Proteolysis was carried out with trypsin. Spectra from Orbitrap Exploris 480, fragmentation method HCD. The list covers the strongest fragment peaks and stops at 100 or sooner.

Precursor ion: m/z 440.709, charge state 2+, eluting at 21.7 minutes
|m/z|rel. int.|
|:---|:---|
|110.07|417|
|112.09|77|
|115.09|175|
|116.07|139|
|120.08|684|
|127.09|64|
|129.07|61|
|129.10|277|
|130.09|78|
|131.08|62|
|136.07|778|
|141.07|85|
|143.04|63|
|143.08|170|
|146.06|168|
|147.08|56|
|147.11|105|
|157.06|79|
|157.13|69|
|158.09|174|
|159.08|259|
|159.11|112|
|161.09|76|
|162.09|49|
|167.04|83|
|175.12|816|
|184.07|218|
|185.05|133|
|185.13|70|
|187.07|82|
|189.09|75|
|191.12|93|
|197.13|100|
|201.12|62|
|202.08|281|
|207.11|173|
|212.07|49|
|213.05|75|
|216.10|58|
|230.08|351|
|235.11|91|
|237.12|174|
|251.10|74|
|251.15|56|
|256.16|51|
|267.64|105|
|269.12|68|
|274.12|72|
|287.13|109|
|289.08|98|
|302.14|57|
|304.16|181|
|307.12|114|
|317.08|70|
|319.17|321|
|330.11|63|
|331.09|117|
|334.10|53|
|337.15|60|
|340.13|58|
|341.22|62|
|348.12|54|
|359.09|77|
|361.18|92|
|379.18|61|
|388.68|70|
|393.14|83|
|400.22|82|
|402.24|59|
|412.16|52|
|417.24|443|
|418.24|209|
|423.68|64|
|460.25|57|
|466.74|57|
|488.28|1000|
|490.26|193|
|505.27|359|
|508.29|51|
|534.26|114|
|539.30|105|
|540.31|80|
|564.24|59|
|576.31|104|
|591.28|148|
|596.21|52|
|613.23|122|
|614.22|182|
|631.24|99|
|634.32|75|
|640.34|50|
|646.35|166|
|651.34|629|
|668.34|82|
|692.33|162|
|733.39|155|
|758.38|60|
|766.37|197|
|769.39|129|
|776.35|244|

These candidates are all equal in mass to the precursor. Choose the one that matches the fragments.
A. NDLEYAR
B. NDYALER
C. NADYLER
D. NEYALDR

Option B.

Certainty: 0.99
Peak assignments: 112.09 [imm. R-17], 136.07 [imm. Y], 158.09 [y_1-17], 175.12 [y_1], 202.08 [a_2], 212.07 [b_2-18], 213.05 [b_2-17], 230.08 [b_2], 287.13 [y_2-17], 304.16 [y_2], 393.14 [b_3], 400.22 [y_3-17], 417.24 [y_3], 488.28 [y_4], 634.32 [y_5-17], 651.34 [y_5], 766.37 [y_6]
Probable co-eluting peptide: QYHSDIASVSGR (3+), giving 319.17 [y_3], 418.24 [y_4], 505.27 [y_5], 576.31 [y_6], 631.24 [b_5]